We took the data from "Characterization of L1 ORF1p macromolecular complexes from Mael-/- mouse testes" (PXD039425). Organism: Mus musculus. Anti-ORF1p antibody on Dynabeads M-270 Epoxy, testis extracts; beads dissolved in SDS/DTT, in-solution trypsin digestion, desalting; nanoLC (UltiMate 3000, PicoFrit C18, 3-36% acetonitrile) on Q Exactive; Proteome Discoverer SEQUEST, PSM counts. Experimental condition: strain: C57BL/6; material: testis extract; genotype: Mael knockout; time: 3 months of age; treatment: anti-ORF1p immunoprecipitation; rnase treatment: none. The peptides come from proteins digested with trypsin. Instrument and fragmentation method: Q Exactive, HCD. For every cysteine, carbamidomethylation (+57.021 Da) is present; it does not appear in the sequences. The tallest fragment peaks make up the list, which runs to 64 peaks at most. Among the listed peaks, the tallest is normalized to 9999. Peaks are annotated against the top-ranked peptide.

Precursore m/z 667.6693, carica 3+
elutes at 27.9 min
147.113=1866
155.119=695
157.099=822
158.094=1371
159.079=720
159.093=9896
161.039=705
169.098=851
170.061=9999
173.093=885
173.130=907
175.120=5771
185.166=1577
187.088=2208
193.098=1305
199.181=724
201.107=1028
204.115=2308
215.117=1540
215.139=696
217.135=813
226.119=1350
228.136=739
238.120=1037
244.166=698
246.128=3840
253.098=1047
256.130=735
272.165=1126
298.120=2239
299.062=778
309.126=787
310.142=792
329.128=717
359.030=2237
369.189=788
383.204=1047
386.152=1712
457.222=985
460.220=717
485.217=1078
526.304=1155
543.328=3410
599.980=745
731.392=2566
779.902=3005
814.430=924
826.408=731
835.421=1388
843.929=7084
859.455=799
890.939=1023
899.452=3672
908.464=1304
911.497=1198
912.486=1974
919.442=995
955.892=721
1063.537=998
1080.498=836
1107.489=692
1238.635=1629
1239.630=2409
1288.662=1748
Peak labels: y1 at 175.120; y5 at 543.328; y5^2 at 272.165; y7 at 731.392; y8 at 859.455; y10 at 1063.537; y12 at 1288.662; y15^2 at 779.902; y16^2 at 843.929; y1-NH3 at 158.094; y5-NH3 at 526.304; y16-NH3^2 at 835.421; y17-NH3^2 at 899.452; b2-NH3 at 298.120; int. SA at 159.079; int. PQ at 226.119; int. PSA-H2O at 238.120; int. PSA at 256.130; imm. W at 159.093
Putative IDs: {"WQQGGRPQGFQGMPSALR": 0.90}
Mods: none
Molecular formula: C87H133N29O24S
Calculated monoisotopic mass: 1999.9799 Da
Precursor error: +3.1 ppm
Matched intensity: 45%
Bonds covered: 8 of 17
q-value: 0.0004
Protein match: Polyadenylate-binding protein (Pabpc4, Q6PHQ9)
Protein's organism: Mus musculus
Observed mass: 1999.986 Da
Residues whose order the peaks leave open: W1-Q2, G4-R6, P7-Q8, G9-F10, G12-M13, P14-L17